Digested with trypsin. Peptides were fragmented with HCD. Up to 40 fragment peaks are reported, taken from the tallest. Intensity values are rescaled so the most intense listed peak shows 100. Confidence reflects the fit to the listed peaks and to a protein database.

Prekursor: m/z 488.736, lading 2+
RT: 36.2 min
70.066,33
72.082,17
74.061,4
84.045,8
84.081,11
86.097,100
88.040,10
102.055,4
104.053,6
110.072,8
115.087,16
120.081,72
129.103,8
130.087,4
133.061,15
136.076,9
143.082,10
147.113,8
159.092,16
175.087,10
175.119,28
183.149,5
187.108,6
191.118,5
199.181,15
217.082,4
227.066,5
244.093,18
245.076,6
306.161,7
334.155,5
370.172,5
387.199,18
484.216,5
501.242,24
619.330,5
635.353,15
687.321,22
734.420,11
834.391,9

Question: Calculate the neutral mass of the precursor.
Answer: Take the m/z, subtract 1.00728, multiply what remains by 2, and you get 975.457 Da.

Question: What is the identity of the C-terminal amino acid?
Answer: Arginine (R).

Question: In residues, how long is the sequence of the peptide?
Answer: 8 residues in total.

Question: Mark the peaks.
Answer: 120.081 Imm-F | 70.066 Imm-P | 175.119 y1 | 501.242 y4 | 687.321 b6 | 387.199 y3 | 115.087 a2 | 159.092 Imm-W | 143.082 b2 | 88.040 Imm-D | 834.391 y6 | 306.161 int(FW-CO) | 484.216 y4-NH3 | 370.172 y3-NH3 | 334.155 int(FW)

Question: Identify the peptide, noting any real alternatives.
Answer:
* AAFWNPDR [0.99]